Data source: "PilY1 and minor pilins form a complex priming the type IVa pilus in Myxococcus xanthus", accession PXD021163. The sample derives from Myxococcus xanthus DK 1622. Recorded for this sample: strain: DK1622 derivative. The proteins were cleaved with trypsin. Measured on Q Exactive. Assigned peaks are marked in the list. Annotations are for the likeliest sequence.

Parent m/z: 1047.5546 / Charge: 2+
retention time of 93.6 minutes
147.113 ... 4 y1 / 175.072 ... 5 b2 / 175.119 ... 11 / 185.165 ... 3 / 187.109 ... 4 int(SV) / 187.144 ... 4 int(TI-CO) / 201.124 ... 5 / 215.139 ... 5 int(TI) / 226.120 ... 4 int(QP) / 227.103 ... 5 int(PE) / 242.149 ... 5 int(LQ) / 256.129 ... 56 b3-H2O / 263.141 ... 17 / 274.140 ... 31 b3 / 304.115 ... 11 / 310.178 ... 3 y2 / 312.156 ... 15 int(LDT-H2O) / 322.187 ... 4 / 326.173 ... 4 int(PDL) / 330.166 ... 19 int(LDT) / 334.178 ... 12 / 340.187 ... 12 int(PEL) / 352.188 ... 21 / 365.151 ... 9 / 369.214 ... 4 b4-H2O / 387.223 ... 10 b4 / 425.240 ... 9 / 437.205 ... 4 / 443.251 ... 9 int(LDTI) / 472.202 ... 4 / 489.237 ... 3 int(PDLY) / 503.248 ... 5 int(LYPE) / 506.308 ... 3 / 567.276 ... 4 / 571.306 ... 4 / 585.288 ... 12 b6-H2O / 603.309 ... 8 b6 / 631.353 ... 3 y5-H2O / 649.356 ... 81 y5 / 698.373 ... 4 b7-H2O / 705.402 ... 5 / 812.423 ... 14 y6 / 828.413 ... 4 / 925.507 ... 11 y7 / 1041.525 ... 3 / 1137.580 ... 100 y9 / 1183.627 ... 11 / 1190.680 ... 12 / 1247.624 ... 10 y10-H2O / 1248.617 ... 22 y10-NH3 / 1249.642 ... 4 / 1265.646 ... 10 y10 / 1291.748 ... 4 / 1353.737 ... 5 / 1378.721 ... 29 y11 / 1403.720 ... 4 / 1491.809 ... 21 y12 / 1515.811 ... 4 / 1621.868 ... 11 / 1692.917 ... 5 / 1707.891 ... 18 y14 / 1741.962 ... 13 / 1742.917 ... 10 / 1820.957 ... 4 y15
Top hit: SSVLDTILQPDLYPELYK
Match confidence: 0.99
Alternative assignments: none
PTMs: none; Monoisotopic mass: 2093.0932 Da; Intensity explained: 72%; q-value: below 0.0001; Source protein: Myo-inositol-1-phosphate synthase (MXAN_0452, Q1DF51); Residues: 298-315; Taxon: Myxococcus xanthus; Precursor neutral mass: 2093.095 Da; Order not shown by the fragments: D5-T6, P10-D11, P14-L16